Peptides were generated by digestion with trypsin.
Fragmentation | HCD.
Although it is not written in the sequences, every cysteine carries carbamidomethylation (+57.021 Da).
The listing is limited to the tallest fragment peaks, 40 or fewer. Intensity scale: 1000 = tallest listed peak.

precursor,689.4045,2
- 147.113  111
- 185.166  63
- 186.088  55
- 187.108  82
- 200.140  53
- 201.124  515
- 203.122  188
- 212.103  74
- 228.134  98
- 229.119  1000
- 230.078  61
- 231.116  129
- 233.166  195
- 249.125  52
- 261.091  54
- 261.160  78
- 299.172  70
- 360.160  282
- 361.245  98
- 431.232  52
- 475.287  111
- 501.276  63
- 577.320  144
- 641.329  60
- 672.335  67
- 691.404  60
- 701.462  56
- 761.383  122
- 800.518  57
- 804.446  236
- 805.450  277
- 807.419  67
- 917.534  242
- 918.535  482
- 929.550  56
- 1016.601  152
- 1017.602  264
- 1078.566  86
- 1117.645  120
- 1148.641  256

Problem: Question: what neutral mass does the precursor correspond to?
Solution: Multiplying (m/z − 1.00728) by 2 gives a neutral mass of 1376.794 Da.

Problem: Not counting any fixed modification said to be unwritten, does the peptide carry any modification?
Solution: No, none.

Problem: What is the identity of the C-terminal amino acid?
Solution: It is lysine (K).

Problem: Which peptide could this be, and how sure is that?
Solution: IFTSEVLISLQK
Est. probability: 99%

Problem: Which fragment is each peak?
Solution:
y(1)+: 147.113
y(4)+: 475.287
y(6)+: 701.462
y(7)+: 800.518
y(8)+: 929.550
y(9)+: 1016.601
y(10)+: 1117.645
b(2)+: 261.160
b(4)-H2O+: 431.232
a(2)+: 233.166
Probable co-eluting peptide: VEMVINITDTLK, 2+, precursor 688.38. Ions: b(2)+ 229.119, b(3)+ 360.160, y(3)+ 361.245, y(5)+ 577.320, y(7)+ 804.446, y(8)+ 917.534